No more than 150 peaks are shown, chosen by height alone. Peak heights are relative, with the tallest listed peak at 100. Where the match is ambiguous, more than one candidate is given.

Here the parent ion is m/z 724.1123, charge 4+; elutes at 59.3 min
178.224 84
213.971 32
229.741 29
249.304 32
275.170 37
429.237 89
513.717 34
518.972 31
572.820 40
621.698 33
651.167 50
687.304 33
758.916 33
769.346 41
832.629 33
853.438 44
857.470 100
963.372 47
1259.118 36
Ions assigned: 275.17: y2+ +QK, 857.47: y8+, 429.24: y8++, 769.35: b13++, 687.30: b12-NH3++
Suggested sequence: QFLGQM(ox)DKPDVDFIEGLSPAVSIDQK - 60%

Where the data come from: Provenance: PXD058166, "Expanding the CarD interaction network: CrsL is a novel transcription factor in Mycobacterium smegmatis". Sample from Mycolicibacterium smegmatis. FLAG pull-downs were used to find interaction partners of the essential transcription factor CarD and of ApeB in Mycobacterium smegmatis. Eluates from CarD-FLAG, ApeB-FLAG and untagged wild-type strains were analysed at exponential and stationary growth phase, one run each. The sample: material: cells; genotype: wild type (untagged); time: exponential phase (6 h); medium: Middlebrook 7H9 with 0.2% glycerol and 0.05% Tween 80; extract: anti-FLAG immunoprecipitation eluate. Proteins were subjected to digestion with trypsin. Instrument: Orbitrap Fusion Lumos, HCD.